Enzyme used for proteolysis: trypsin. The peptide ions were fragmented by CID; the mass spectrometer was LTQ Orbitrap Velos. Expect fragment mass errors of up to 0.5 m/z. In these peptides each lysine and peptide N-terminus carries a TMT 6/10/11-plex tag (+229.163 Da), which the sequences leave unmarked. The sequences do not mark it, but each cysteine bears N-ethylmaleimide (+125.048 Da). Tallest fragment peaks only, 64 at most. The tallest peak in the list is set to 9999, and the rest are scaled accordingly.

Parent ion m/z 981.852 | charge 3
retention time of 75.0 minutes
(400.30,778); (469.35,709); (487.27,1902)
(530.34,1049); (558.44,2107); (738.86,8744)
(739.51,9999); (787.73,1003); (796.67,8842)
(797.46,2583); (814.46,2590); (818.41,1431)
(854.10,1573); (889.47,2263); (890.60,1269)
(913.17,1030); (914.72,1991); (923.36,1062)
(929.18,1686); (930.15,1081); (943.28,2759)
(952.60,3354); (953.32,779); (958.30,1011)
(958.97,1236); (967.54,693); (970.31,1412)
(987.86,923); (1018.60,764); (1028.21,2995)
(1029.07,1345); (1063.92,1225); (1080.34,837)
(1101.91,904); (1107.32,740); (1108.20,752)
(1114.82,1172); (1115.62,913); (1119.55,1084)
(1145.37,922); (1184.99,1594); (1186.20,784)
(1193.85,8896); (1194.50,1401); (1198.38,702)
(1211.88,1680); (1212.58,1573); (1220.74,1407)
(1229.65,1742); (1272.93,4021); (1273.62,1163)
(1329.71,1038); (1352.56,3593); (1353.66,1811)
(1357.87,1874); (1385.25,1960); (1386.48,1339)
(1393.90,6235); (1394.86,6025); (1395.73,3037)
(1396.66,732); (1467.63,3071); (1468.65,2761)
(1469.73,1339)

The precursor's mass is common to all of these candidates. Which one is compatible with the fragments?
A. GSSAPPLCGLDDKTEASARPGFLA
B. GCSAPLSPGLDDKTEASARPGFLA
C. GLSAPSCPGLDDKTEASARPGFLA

Option C, GLSAPSCPGLDDKTEASARPGFLA.

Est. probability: 99%
Identified fragments:
b2 400.30
b3-H2O 469.35
b3 487.27
a4 530.34
b4 558.44
y12++ 738.86
y13++ 796.67
y8 818.41
y14++ 854.10
y9 889.47
y9 iso1 890.60
b13++ 913.17
b22+++ 914.72
b7 970.31
y17++ 987.86
y10 1018.60
b15++ 1028.21
b16++ 1063.92
y18++ 1101.91
b17++ 1107.32
y11 1119.55
y19++ 1145.37
y20++ 1193.85
b19++ 1220.74
y22++ 1272.93
b11 1352.56
b11 iso1 1353.66
b12 1467.63
b12 iso1 1468.65